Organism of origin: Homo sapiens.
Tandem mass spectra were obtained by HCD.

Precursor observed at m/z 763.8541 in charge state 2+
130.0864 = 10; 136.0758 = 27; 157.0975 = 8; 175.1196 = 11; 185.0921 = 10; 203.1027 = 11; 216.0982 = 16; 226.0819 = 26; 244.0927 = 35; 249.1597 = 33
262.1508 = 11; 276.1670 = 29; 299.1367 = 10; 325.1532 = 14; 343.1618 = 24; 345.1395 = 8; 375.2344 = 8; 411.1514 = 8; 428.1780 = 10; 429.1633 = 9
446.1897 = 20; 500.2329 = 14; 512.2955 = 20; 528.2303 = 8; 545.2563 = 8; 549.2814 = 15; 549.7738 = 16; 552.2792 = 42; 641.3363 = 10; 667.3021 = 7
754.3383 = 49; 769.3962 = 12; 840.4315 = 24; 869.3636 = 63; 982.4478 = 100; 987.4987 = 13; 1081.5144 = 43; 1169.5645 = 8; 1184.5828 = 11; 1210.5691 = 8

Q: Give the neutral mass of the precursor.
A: Evaluating 2 × (m/z − 1.00728) gives 1525.694 Da.

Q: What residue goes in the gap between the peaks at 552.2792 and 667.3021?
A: For a gap of 115.0229, the match is aspartate (D), with residue mass 115.0269.

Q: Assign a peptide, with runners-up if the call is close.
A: TTNEVIDSDFETR
ID confidence: very high, 99%
Alternative assignments: none

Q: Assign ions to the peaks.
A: 175.1196 is y1, 185.0921 is b2-H2O, 203.1027 is b2, 216.0982 is internal TN, 226.0819 is internal NE-H2O, 244.0927 is internal NE, 276.1670 is y2, 299.1367 is b3-H2O, 325.1532 is internal NEV-H2O, 343.1618 is internal NEV, 345.1395 is internal TNE, 428.1780 is b4-H2O, 429.1633 is b4-NH3, 446.1897 is b4, 528.2303 is b5-NH3, 545.2563 is b5, 552.2792 is y4, 667.3021 is y5, 754.3383 is y6, 869.3636 is y7, 982.4478 is y8, 1081.5144 is y9, 1210.5691 is y10

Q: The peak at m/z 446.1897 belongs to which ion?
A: m/z 446.1897 corresponds to b4, i.e. the first 4 residues (TTNE), charge 1+.